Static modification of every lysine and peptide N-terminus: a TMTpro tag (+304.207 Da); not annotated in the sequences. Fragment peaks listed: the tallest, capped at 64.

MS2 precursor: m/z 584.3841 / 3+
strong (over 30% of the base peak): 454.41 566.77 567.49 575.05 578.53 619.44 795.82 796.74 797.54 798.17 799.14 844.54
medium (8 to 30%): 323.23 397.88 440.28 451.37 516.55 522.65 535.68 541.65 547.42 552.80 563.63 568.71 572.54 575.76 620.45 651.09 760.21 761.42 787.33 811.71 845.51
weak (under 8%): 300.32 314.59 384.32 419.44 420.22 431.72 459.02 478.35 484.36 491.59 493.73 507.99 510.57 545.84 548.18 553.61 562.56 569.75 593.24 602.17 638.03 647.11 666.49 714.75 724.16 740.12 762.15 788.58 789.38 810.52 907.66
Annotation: 451.37 (y1 +K) | 619.44 (y3 +PA) | 844.54 (y5 +PQ) | 397.88 (b2 2+ +GK) | 907.66 (b3 +L) | 454.41 (b3 2+) | 566.77 (b5 2+ +PQ) | 651.09 (b7 2+ +PA) | 578.53 (precursor-H2O 3+) | 620.45 (y3 13C) | 845.51 (y5 13C)
Matches:
1. GKLPQPAK (prob. 90%)
Modified residues: only the fixed ones; Chemical formula: C62[13C]21H142N14[15N]6O19; Calculated monoisotopic mass: 1750.1287 Da; Precursor mass error: +1.0 ppm; Matched intensity: 34%; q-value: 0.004; Source protein: LD11307p (Dmel\CG8545, A1Z909); Position in protein: 71-78; Measured neutral mass: 1750.130 Da; Stretches of unproven order: G1-K2, P4-Q5, P6-A7

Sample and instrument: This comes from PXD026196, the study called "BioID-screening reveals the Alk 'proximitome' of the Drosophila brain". Sample organism: Drosophila melanogaster. Sample details: material: larval brain; extract: streptavidin pull-down of biotinylated proteins. Digestion of the proteins employed trypsin. Mass spectrometer: Orbitrap Fusion Lumos. Fragmentation method: CID. Fragment masses are of low resolution, good to about 0.5 m/z.